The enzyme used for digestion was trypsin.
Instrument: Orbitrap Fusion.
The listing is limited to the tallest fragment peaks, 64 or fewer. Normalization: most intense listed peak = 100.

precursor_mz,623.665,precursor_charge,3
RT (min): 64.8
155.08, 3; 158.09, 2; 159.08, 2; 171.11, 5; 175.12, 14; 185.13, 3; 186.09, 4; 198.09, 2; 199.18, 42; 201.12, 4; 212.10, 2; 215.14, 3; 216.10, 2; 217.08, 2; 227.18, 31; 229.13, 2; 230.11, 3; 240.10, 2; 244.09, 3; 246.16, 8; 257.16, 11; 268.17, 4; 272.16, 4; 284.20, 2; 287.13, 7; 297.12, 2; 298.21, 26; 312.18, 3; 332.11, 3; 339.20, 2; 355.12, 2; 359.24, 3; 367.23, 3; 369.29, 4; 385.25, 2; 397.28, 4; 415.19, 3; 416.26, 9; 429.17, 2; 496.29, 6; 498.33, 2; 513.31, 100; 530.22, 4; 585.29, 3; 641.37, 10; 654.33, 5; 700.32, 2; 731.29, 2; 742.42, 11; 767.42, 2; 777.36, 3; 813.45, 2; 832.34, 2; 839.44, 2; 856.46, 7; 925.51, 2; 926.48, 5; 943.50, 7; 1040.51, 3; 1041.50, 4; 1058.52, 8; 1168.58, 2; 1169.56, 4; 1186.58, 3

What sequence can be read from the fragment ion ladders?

Charge 3+ and m/z 623.665 put the neutral mass of the precursor at 1867.973 Da.

y ions: C-terminus first, starting mass water plus a proton (19.018):
y1 175.12: +156.10 = R
y2 246.16: +71.04 = A
y3 359.24: +113.08 = L/I
y4 416.26: +57.02 = G
y5 513.31: +97.05 = P
y6 641.37: +128.06 = Q
y7 742.42: +101.05 = T
y8 856.46: +114.04 = N
y9 943.50: +87.04 = S
y10 1058.52: +115.02 = D
y11 1186.58: +128.06 = Q
The last y ion falls 682.40 short of MH+, which corresponds to a gap (residues unknown)

The b-ion series, read from the N-terminus, with a start of 1.007 (one proton):
b2 227.18: +226.17 = tentatively L/I + L/I
b3 298.21: +71.03 = A
b4 397.28: +99.07 = V
b5 498.33: +101.05 = T

b 498.33 plus y 1186.58 differs from the neutral mass plus two protons by 185.08 = a gap that fits A + N, or G + Q (order open)

From these steps alone: [226.17 Da]AVT[185.08 Da]QDSNTQPGLAR. L stands for leucine or isoleucine, which have the same mass.

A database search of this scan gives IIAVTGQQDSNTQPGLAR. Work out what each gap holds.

II weighs 226.168, for the gap of 226.17.
GQ weighs 185.080, for the gap of 185.08.
The peptide's calculated mass is 1867.975 Da.

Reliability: 99%
Labelled peaks:
internal PG 155.08
y1-NH3 158.09
internal TG 159.08
internal AV 171.11
y1 175.12
internal IA 185.13
internal GQ 186.09
internal NT-H2O 198.09
a2 199.18
internal VT 201.12
internal TQ-H2O 212.10
internal NT 216.10
b2 227.18
y2-NH3 229.13
internal TQ 230.11
internal QD 244.09
y2 246.16
y5²⁺ 257.16
internal PGL 268.17
internal AVT 272.16
internal IAV 284.20
internal TGQ 287.13
b3 298.21
internal PGLA 339.20
y3 359.24
a4 369.29
internal IAVT 385.25
b4 397.28
internal TGQQ 415.19
y4 416.26
internal GQQD 429.17
y5-NH3 496.29
b5 498.33
y5 513.31
y6 641.37
y7 742.42
y8-NH3 839.44
y8 856.46
y9 943.50
y10-H2O 1040.51
y10-NH3 1041.50
y10 1058.52
y11-H2O 1168.58
y11-NH3 1169.56
y11 1186.58